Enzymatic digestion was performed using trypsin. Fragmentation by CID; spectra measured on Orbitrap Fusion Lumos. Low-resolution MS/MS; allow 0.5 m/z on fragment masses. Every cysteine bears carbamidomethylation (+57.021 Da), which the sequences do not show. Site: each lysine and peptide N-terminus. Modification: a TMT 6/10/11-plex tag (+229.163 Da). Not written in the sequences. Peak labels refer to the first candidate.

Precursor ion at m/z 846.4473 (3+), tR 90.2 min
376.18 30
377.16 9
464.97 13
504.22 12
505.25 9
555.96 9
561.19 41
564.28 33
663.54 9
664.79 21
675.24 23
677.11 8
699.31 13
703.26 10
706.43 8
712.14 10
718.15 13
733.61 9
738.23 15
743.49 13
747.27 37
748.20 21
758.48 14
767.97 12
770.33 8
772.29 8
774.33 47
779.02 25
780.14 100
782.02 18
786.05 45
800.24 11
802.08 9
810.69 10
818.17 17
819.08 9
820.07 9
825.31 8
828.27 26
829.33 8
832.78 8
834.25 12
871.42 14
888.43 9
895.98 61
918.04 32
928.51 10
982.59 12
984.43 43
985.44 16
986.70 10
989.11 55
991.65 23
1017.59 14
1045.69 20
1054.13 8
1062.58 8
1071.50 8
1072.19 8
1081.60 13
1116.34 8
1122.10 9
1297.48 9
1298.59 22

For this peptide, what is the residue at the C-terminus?
K = lysine.

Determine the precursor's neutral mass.
By the relation M = (m/z − 1.00728) × 3, M is 2536.320 Da.

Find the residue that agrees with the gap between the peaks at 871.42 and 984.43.
The match is leucine or isoleucine (L/I): gap 113.01, residue mass 113.08.

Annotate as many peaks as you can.
y1 +K	376.18
y2 +Q	504.22
y3 +G	561.19
y4 +W	747.27
y7 +SEV	1062.58
y12++	834.25
b5	758.48
b6 +L	871.42
b7 +I	984.43
b8 +S	1071.50
b10++ +QE	664.79
b11++ +F	738.23
b12++ +S	782.02
b14++ +EV	895.98
b15++ +W	989.11
b17-H2O++	1072.19
b17++ or y17-H2O++	1081.60
y1 iso1	377.16
y4 iso1	748.20
b7 iso1	985.44

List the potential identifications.
QEEAALISQEFSEVWGQK
Match probability: 99%

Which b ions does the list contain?
b5, b6, b7, b8, b10, b11, b12, b14 and b15.

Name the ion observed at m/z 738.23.
The signal at m/z 738.23 corresponds to b11++, namely the first 11 residues (QEEAALISQEF), charge 2+.